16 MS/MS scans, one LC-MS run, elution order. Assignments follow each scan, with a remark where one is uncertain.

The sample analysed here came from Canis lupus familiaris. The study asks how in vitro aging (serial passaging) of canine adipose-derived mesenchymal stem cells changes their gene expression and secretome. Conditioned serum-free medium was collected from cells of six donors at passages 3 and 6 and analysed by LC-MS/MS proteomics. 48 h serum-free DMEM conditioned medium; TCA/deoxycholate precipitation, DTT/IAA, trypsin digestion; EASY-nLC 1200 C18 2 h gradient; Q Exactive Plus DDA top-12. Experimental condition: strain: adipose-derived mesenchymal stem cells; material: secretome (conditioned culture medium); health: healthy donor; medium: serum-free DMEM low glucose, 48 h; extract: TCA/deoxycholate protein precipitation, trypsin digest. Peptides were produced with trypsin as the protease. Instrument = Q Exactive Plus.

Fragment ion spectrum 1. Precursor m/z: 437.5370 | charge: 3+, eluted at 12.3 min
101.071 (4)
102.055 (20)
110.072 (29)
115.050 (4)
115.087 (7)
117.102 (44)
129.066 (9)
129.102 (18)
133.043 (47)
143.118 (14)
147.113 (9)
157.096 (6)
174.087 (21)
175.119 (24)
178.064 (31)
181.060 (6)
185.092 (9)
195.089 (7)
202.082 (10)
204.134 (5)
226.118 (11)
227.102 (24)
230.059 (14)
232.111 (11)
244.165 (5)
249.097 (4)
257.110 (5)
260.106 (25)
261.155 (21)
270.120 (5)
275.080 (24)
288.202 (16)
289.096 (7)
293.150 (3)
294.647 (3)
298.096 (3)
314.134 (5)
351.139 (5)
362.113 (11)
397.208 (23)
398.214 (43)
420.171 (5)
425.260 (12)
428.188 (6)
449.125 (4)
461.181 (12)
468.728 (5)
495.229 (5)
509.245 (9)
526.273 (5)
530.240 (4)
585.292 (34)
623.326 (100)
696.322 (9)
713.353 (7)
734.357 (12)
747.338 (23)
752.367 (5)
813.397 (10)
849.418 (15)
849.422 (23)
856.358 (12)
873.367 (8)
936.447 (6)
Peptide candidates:
1. VC(cam)NSPEPQHGGK via the M+1 peak (confidence 0.99)
Ion assignments:
y(1): 147.113
y(2): 204.134
y(3): 261.155
y(4): 398.214
y(5): 526.273
y(6): 623.326
y(7): 752.367
y(8): 849.422
y(9): 936.447
y(9)²⁺: 468.728
b(2): 260.106
b(4): 461.181
y(1)-H2O: 129.102
y(5)-NH3: 509.245
y(7)-H2O: 734.357
a(2): 232.111
int. SPE: 314.134
int. C(cam)NS: 362.113
Q immonium: 101.071
E immonium: 102.055
H immonium: 110.072
C(cam) immonium: 133.043

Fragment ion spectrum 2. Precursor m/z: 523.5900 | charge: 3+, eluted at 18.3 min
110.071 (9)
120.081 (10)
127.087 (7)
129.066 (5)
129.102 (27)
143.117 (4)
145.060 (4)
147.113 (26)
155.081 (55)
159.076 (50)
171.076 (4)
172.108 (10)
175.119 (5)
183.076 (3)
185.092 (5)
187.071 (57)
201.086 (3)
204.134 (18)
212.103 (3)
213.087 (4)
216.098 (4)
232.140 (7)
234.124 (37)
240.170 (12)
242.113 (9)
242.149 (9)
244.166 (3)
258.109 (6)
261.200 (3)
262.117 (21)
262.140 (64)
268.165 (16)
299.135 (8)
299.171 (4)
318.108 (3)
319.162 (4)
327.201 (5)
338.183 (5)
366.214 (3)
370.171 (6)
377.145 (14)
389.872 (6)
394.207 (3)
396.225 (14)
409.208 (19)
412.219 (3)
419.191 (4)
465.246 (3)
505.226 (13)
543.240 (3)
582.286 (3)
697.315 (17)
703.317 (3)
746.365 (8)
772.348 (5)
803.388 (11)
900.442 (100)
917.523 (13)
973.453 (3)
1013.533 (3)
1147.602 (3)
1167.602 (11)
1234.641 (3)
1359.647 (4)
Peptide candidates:
1. GEAGSPGIPGP(ox)KGEDGK (confidence 0.70)
Ion assignments:
y(1): 147.113
y(2): 204.134
y(3): 319.162
y(5): 505.226
y(7): 746.365
y(8): 803.388
y(9): 900.442
y(10): 1013.533
y(12): 1167.602
b(2): 187.071
b(3): 258.109
y(1)-H2O: 129.102
b(16)-NH3²⁺: 703.317
a(2): 159.076
int. AGS: 216.098
int. GSP: 242.113
int. PGI: 268.165
int. GSPG: 299.135
int. GP(ox)K: 299.171
int. PGP(ox)K: 396.225
int. P(ox)KGED: 543.240
int. PGP(ox)KGE: 582.286

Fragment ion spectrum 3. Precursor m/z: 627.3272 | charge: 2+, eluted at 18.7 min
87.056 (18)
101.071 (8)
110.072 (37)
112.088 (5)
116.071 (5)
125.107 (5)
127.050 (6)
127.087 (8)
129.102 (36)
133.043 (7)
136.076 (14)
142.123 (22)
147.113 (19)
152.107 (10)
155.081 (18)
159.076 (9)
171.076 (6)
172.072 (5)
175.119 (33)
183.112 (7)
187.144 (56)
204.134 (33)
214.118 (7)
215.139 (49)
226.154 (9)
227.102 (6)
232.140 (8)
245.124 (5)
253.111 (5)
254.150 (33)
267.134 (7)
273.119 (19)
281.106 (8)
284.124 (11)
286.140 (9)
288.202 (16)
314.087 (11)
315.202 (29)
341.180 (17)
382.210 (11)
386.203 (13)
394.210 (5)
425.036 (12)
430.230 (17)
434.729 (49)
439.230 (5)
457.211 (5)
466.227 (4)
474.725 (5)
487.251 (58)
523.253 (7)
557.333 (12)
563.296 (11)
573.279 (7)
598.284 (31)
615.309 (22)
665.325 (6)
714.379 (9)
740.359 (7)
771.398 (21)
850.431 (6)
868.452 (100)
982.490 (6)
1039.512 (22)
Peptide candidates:
1. LTGNPGVQGPEGK (confidence 0.99)
Ion assignments:
y(1): 147.113
y(2): 204.134
y(4): 430.230
y(5): 487.251
y(6): 615.309
y(7): 714.379
y(8): 771.398
y(9): 868.452
y(9)²⁺: 434.729
y(10): 982.490
y(11): 1039.512
b(2): 215.139
b(4): 386.203
y(1)-H2O: 129.102
y(6)-NH3: 598.284
b(3)-H2O: 254.150
b(5)-NH3: 466.227
b(6)-NH3: 523.253
a(2): 187.144
int. PG-CO: 127.087
int. PG: 155.081
int. TG: 159.076
int. GN: 172.072
int. PE: 227.102
int. TGN: 273.119
int. GPE: 284.124
int. PGVQ: 382.210
int. PGVQG: 439.230
N immonium: 87.056
Q immonium: 101.071

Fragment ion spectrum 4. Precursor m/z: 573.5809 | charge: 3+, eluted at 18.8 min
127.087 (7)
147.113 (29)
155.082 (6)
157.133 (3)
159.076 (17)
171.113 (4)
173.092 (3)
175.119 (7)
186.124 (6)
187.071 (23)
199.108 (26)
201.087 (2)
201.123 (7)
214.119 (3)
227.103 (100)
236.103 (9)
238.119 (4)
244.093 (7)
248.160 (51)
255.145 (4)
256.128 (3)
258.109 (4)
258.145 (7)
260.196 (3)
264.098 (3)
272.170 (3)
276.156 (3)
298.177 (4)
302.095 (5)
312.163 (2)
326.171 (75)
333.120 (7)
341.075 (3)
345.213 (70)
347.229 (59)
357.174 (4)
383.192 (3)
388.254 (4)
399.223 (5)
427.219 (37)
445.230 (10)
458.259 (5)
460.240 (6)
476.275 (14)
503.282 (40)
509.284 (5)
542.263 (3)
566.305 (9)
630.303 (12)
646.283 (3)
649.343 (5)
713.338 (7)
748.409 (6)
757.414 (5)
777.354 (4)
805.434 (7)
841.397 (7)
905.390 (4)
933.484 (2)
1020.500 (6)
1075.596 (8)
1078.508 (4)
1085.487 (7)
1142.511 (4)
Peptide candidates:
1. GEAGPTGPM(ox)GAM(ox)GPM(ox)GPR (confidence 0.15)
2. GEAGPTGPM(ox)GAM(ox)GP(ox)MGPR (confidence 0.10)
3. GEAGP(ox)TGPMGAM(ox)GPM(ox)GPR (confidence 0.05)
Ion assignments, taking the likeliest candidate:
y(1): 175.119
y(2): 272.170
y(6): 630.303
y(9): 905.390
b(2): 187.071
b(3): 258.109
y(2)-NH3: 255.145
y(3)-NH3: 312.163
y(5)-CH4SO: 509.284
y(6)-CH4SO: 566.305
y(7)-CH4SO: 713.338
y(9)-CH4SO: 841.397
y(11)-CH4SO: 1085.487
y(12)-CH4SO: 1142.511
a(2): 159.076

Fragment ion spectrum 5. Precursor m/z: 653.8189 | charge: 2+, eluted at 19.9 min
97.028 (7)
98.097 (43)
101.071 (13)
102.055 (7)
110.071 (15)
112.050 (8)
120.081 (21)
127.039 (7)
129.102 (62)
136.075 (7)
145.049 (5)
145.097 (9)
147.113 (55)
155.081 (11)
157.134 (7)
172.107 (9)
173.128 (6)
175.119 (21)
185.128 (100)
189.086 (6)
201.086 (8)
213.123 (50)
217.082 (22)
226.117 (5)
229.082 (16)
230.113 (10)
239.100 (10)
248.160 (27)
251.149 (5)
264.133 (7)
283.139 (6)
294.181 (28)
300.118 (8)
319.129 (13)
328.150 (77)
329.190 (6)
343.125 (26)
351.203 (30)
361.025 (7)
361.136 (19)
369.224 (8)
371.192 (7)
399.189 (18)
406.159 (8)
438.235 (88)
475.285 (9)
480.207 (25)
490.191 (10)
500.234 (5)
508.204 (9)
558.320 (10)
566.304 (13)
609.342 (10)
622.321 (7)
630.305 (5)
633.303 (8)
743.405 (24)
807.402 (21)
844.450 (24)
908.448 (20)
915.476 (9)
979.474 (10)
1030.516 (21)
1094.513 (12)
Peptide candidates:
1. (+26)-VSDATGQM(ox)NLTK (confidence 0.90)
Ion assignments:
y(1): 147.113
y(2): 248.160
y(4): 475.285
y(5): 622.321
y(7): 807.402
y(8): 908.448
y(10): 1094.513
b(2): 213.123
b(3): 328.150
b(4): 399.189
b(5): 500.234
y(1)-H2O: 129.102
y(5)-CH4SO: 558.320
y(7)-CH4SO: 743.405
y(8)-CH4SO: 844.450
y(10)-CH4SO: 1030.516
a(1): 98.097
a(2): 185.128
a(4): 371.192
int. ATG: 230.113
Q immonium: 101.071

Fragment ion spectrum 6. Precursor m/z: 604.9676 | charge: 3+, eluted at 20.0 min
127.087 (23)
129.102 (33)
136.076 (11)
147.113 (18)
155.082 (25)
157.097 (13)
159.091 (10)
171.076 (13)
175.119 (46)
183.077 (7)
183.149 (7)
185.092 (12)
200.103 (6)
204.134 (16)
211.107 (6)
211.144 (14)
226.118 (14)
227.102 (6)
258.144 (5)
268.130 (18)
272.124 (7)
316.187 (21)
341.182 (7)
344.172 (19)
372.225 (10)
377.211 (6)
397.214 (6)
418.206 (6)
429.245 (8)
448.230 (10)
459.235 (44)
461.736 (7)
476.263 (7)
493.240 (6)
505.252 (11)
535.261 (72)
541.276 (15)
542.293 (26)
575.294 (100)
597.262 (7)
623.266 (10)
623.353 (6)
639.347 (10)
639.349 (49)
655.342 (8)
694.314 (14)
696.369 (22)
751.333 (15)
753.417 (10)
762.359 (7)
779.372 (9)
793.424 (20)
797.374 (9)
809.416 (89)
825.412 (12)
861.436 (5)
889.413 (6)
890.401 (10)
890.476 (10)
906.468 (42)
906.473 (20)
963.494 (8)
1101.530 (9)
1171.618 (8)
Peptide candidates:
1. VGPP(ox)GPSGNAGPP(ox)GPP(ox)GPAGK (confidence 0.55)
2. VGPP(ox)GPSGNAGP(ox)PGPP(ox)GPAGK (confidence 0.10)
Ion assignments, taking the likeliest candidate:
y(1): 147.113
y(2): 204.134
y(4): 372.225
y(5): 429.245
y(6): 542.293
y(7): 639.347
y(8): 696.369
y(9): 809.416
y(10): 906.468
y(11): 963.494
b(2): 157.097
b(9): 779.372
y(3)-NH3: 258.144
b(11)-H2O: 889.413
b(11)-NH3: 890.401
a(2): 129.102
int. AGP: 226.118
int. GPP(ox): 268.130
int. PP(ox)GPAG: 493.240

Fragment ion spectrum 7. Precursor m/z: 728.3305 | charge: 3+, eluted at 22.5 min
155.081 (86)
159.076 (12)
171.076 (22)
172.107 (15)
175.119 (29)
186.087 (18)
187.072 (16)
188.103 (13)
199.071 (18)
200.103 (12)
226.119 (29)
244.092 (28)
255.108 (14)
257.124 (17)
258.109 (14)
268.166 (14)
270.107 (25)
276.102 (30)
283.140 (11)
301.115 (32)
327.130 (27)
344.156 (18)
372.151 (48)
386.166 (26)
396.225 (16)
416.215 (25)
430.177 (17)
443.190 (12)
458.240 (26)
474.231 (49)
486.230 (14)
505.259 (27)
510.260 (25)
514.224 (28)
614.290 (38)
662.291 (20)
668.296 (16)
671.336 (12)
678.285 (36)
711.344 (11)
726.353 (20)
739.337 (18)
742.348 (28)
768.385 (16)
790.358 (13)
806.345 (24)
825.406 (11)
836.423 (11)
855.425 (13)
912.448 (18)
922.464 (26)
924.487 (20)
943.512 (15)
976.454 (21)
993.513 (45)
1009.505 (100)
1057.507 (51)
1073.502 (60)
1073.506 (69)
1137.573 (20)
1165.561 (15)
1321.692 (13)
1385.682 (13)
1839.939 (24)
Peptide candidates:
1. GDAGAPGAP(ox)GSQGAPGLQGM(ox)P(ox)GER (confidence 0.20)
2. GDAGAP(ox)GAPGSQGAPGLQGM(ox)P(ox)GER (confidence 0.15)
Ion assignments, taking the likeliest candidate:
y(1): 175.119
y(4): 474.231
y(6): 678.285
y(7): 806.345
y(9): 976.454
y(10): 1073.506
b(3): 244.092
b(4): 301.115
b(5): 372.151
y(3)-NH3: 344.156
y(6)-CH4SO: 614.290
y(7)-CH4SO: 742.348
y(8)-CH4SO: 855.425
y(9)-CH4SO: 912.448
y(10)-CH4SO: 1009.505
int. AGA: 200.103
int. GAP: 226.119
int. QGA: 257.124
int. P(ox)GS: 258.109
int. PGL: 268.166
int. GAPG: 283.140
int. P(ox)GSQ: 386.166
int. PGLQ: 396.225
int. P(ox)GSQG: 443.190
int. P(ox)GSQGA: 514.224

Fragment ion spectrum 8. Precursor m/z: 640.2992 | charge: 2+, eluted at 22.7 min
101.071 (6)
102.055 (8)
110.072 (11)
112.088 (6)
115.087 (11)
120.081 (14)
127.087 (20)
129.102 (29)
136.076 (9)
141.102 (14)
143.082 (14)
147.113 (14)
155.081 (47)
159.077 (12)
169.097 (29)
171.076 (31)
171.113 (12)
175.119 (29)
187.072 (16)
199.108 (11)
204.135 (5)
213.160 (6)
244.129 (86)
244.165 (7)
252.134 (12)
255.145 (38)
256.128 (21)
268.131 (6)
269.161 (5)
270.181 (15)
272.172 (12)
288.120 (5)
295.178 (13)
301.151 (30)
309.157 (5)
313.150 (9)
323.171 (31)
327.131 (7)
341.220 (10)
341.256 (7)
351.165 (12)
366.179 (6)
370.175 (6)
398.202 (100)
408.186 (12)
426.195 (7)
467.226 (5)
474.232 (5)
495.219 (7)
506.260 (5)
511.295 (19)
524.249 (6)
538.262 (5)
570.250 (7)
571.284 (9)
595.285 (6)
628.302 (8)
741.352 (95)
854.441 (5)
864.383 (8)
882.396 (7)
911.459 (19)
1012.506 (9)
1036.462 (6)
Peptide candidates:
1. GETGPAGPSGAPGPAG (confidence 0.90)
Ion assignments:
y(3): 244.129
y(4): 301.151
y(5): 398.202
b(2): 187.072
b(3): 288.120
b(7): 570.250
b(11): 882.396
b(13): 1036.462
y(8)-H2O: 595.285
b(4)-H2O: 327.131
b(6)-H2O: 495.219
b(11)-H2O: 864.383
a(2): 159.077
int. PGP: 252.134
int. TGP: 256.128
int. AGPS: 313.150
int. PAGP: 323.171
int. PAGPSG: 467.226
E immonium: 102.055

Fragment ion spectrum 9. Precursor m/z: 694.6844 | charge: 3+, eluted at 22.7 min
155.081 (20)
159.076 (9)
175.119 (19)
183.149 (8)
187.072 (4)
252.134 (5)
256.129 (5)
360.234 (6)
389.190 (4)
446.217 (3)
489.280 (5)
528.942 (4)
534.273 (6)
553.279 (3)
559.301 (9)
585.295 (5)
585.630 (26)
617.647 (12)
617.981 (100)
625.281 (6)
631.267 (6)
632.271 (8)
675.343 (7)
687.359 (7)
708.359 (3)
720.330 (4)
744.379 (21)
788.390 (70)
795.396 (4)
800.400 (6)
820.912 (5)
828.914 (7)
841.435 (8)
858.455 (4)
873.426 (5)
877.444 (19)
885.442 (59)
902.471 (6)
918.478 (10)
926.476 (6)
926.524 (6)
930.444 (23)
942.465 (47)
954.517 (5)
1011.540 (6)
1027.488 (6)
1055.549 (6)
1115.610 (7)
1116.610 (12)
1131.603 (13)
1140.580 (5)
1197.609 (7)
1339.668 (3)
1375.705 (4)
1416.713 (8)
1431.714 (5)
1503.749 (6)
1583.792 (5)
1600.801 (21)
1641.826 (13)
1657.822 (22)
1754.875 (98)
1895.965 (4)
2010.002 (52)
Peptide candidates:
1. GEPGPHGIQGPIGPP(ox)GEEGKR (confidence 0.75)
Ion assignments:
y(1): 175.119
y(3): 360.234
y(4): 489.280
y(6): 675.343
y(7): 788.390
y(8): 885.442
y(9): 942.465
y(10): 1055.549
y(19): 1895.965
b(2): 187.072
b(9): 873.426
b(10): 930.444
b(11): 1027.488
b(12): 1140.580
b(13): 1197.609
a(2): 159.076
a(3): 256.129
int. PGP: 252.134
int. PGPH: 389.190
int. PGPHG: 446.217
int. PGPHGI: 559.301

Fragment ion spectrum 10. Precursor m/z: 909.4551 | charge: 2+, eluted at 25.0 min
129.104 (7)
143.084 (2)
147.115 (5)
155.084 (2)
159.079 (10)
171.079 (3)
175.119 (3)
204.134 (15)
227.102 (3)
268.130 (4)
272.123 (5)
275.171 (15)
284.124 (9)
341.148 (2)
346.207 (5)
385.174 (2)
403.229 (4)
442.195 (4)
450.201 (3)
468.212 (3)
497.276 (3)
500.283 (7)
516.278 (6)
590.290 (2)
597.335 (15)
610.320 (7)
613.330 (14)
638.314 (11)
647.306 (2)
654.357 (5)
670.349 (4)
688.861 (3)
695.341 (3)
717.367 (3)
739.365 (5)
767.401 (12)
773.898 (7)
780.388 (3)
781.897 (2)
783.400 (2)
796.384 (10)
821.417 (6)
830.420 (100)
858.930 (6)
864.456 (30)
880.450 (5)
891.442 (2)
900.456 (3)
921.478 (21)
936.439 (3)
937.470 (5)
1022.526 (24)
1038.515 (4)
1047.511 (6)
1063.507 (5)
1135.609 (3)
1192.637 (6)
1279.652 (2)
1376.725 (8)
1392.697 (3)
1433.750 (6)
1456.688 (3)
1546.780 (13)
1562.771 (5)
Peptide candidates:
1. TGP(ox)P(ox)GPSGITGPP(ox)GPPGAAGK (confidence 0.40)
2. TGP(ox)P(ox)GPSGITGPPGPP(ox)GAAGK (confidence 0.30)
Ion assignments, taking the likeliest candidate:
y(1): 147.115
y(2): 204.134
y(3): 275.171
y(4): 346.207
y(5): 403.229
y(6): 500.283
y(7): 597.335
y(8): 654.357
y(9): 767.401
y(10): 864.456
y(11): 921.478
y(12): 1022.526
y(13): 1135.609
y(14): 1192.637
y(15): 1279.652
y(16): 1376.725
y(16)²⁺: 688.861
y(17): 1433.750
y(17)²⁺: 717.367
y(18): 1546.780
y(18)²⁺: 773.898
y(19)²⁺: 830.420
y(20)²⁺: 858.930
b(2): 159.079
b(3): 272.123
b(4): 385.174
b(5): 442.195
b(9): 796.384
y(19)-H2O²⁺: 821.417
b(11)-H2O: 936.439
prec-H2O²⁺: 900.456
int. P(ox)P(ox): 227.102
int. P(ox)GP: 268.130
int. GP(ox)P(ox): 284.124
int. GP(ox)P(ox)G: 341.148

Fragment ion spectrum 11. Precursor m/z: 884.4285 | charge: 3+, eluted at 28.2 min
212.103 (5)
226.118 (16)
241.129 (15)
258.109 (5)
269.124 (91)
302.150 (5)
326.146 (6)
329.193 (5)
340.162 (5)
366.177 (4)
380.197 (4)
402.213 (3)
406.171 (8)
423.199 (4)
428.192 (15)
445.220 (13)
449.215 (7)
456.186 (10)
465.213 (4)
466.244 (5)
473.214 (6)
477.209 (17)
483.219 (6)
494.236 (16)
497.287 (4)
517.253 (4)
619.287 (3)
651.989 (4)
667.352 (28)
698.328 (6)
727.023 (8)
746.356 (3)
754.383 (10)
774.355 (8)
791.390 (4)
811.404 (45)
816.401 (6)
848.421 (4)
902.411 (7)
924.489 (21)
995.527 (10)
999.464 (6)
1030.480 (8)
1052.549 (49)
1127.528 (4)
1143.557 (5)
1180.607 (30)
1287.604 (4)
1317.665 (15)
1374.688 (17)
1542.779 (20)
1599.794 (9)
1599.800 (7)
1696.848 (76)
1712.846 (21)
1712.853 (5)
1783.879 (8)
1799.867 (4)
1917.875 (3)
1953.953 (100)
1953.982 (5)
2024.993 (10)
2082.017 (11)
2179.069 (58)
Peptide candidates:
1. GFPGNPGAP(ox)GSPGPAGHQGAIGSP(ox)GPAGPR (confidence 0.40)
2. GFPGNPGAPGSP(ox)GPAGHQGAIGSP(ox)GPAGPR (confidence 0.35)
Ion assignments, taking the likeliest candidate:
y(3): 329.193
y(5): 497.287
y(7): 667.352
y(8): 754.383
y(9): 811.404
y(10): 924.489
y(11): 995.527
y(12): 1052.549
y(13): 1180.607
y(14): 1317.665
y(15): 1374.688
y(17): 1542.779
y(18): 1599.800
y(19): 1696.848
y(20): 1783.879
y(22): 1953.953
y(23): 2024.993
y(24): 2082.017
y(25): 2179.069
y(28)³⁺: 816.401
b(3): 302.150
b(5): 473.214
b(8): 698.328
b(5)-NH3: 456.186
a(5): 445.220
int. NP: 212.103
int. PGA: 226.118
int. P(ox)GS: 258.109
int. PGN: 269.124
int. GNPG: 326.146
int. NPGA: 340.162
int. PGNP: 366.177
int. PGNPG: 423.199
int. PGAP(ox)GS: 483.219
int. PGNPGA: 494.236
int. PGPAGH: 517.253

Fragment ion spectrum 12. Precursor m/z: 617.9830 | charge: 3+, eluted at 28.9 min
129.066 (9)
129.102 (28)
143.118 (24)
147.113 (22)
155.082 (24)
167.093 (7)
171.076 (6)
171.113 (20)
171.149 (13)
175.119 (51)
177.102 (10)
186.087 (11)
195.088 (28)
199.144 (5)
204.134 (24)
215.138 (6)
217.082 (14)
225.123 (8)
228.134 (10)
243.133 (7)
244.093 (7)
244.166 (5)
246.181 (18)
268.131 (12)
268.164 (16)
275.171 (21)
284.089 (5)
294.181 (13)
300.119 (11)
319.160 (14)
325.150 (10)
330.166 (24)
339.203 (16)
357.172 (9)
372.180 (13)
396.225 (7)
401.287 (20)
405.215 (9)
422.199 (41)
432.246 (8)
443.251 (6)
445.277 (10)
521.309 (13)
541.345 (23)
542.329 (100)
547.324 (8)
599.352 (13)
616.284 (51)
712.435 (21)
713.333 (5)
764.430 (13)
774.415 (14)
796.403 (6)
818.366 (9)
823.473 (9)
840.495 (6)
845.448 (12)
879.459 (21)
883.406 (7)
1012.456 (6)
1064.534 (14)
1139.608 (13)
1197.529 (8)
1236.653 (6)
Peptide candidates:
1. GHPGPP(ox)GPP(ox)GEQGLPGLAGK (confidence 0.35)
2. GHP(ox)GPPGPP(ox)GEQGLPGLAGK (confidence 0.35)
Ion assignments, taking the likeliest candidate:
y(1): 147.113
y(2): 204.134
y(3): 275.171
y(5): 445.277
y(6): 542.329
y(8): 712.435
y(9): 840.495
y(12): 1139.608
y(13): 1236.653
b(2): 195.088
b(7): 616.284
b(8): 713.333
b(8)²⁺: 357.172
b(10): 883.406
b(11): 1012.456
b(13): 1197.529
y(1)-H2O: 129.102
y(9)-NH3: 823.473
a(2): 167.093
int. GPP(ox): 268.131
int. GLP: 268.164
int. P(ox)GE: 300.119
int. GPP(ox)G: 325.150
int. PGLA: 339.203
int. QGLP: 396.225

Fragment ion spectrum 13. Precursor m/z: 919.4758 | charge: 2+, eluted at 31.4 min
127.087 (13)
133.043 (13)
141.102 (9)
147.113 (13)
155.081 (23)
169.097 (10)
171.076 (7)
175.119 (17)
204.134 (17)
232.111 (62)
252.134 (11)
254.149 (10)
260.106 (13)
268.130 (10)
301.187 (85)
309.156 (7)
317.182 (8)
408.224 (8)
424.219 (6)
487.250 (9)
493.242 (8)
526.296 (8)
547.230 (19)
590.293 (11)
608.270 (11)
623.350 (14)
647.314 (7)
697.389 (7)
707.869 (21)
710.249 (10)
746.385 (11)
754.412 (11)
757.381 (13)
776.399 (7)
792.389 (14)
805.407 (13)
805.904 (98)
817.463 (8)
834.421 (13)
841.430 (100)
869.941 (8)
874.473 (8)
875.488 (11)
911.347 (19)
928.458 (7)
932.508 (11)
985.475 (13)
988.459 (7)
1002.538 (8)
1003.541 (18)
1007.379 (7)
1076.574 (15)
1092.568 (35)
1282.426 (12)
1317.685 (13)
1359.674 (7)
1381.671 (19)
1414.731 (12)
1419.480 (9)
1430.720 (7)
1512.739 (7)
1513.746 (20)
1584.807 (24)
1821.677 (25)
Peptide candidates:
1. VGPP(ox)GPPGAP(ox)GPAGPLGEPGK (confidence 0.65)
Ion assignments:
y(1): 147.113
y(2): 204.134
y(3): 301.187
y(5): 487.250
y(7): 697.389
y(8): 754.412
y(12): 1092.568
y(15): 1317.685
y(16): 1414.731
y(16)²⁺: 707.869
y(18): 1584.807
y(19)²⁺: 841.430
y(20)²⁺: 869.941
b(3): 254.149
b(5): 424.219
b(9): 746.385
int. GPP: 252.134
int. GPP(ox): 268.130
int. GPPG: 309.156
int. P(ox)GPPGA: 493.242

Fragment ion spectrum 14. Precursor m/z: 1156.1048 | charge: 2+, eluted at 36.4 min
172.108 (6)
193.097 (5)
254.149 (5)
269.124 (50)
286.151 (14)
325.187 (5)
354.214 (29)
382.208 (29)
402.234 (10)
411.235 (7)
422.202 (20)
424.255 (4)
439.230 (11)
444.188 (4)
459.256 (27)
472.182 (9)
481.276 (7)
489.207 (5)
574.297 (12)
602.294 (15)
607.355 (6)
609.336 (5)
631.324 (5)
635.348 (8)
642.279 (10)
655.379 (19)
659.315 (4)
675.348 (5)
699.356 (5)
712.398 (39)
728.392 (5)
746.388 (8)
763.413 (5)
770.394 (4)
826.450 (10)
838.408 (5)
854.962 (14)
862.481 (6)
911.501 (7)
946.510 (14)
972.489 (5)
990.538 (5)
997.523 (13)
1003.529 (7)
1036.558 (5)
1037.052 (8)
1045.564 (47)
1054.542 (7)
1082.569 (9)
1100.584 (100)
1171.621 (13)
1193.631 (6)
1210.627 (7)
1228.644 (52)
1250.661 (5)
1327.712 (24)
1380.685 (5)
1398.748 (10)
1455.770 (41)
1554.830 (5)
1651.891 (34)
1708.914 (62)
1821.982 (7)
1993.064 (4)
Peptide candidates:
1. GYPGNIGPVGAVGAPGPHGPVGPTGK via the M+1 peak (confidence 0.99)
Ion assignments:
y(4): 402.234
y(5): 459.256
y(7): 655.379
y(8): 712.398
y(10): 946.510
y(11): 1003.529
y(12): 1100.584
y(13): 1171.621
y(14): 1228.644
y(15): 1327.712
y(16): 1398.748
y(17): 1455.770
y(17)²⁺: 728.392
y(18): 1554.830
y(19): 1651.891
y(19)²⁺: 826.450
y(20): 1708.914
y(20)²⁺: 854.962
y(21): 1821.982
y(21)²⁺: 911.501
y(23): 1993.064
y(24)²⁺: 1045.564
b(5): 489.207
b(6): 602.294
b(7): 659.315
b(12): 1082.569
b(14): 1210.627
y(24)-H2O²⁺: 1036.558
y(24)-NH3²⁺: 1037.052
b(5)-NH3: 472.182
b(9)-NH3: 838.408
a(2): 193.097
a(6): 574.297
a(7): 631.324
int. GPV: 254.149
int. PGN: 269.124
int. PVGA: 325.187
int. PGNI: 382.208
int. PVGAV: 424.255
int. PGNIG: 439.230
int. PVGAVG: 481.276

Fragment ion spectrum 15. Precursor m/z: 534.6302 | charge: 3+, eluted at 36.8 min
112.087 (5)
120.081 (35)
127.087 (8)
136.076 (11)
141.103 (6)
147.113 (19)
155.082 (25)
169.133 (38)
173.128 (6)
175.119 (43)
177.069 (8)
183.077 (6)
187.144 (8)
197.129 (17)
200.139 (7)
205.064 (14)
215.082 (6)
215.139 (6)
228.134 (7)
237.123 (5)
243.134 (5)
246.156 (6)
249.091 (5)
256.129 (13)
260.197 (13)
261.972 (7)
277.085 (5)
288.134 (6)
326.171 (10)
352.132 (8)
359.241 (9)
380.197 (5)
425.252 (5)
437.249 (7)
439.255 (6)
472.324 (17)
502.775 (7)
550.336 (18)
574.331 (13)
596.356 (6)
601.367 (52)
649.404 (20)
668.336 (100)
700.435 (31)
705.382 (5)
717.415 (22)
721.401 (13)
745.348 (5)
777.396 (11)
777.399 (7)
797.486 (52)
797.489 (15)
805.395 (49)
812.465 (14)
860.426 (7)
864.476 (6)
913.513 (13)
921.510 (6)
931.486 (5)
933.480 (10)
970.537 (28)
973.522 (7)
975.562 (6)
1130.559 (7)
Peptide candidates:
1. (+26)-RLEAGDHPVELLAR (confidence 0.85)
Ion assignments:
y(1): 175.119
y(2): 246.156
y(3): 359.241
y(4): 472.324
y(5): 601.367
y(6): 700.435
y(7): 797.489
b(3): 425.252
b(6): 668.336
b(7): 805.395
b(10): 1130.559
b(13)-H2O²⁺: 705.382
a(7): 777.399
int. PVE: 326.171
int. PVEL: 439.255
R-NH3 immonium: 112.087

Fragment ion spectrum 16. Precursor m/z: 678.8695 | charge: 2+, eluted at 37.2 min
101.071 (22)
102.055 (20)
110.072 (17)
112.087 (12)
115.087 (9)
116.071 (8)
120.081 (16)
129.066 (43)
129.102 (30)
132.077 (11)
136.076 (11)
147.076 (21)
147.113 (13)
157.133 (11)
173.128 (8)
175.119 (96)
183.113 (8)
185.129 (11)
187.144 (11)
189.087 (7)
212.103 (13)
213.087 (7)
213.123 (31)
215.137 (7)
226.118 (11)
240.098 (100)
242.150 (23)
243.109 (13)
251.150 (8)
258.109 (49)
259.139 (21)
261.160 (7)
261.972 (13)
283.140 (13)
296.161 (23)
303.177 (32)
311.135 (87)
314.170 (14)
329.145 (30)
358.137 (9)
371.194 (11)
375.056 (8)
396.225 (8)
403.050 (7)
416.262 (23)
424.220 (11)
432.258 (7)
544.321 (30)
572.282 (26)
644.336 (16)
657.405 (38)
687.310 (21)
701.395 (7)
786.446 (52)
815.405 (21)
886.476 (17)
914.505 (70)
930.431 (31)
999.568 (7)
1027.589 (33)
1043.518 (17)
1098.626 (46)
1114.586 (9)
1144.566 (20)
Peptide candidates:
1. EQALQELQLQR via the M+1 peak (confidence 0.99)
Ion assignments:
y(1): 175.119
y(2): 303.177
y(3): 416.262
y(4): 544.321
y(5): 657.405
y(6): 786.446
y(7): 914.505
y(8): 1027.589
y(9): 1098.626
b(2): 258.109
b(3): 329.145
b(2)-H2O: 240.098
b(3)-H2O: 311.135
b(4)-H2O: 424.220
a(1): 102.055
int. AL-CO: 157.133
int. AL: 185.129
int. LQ: 242.150
int. LQE: 371.194
Q immonium: 101.071
R-NH3 immonium: 112.087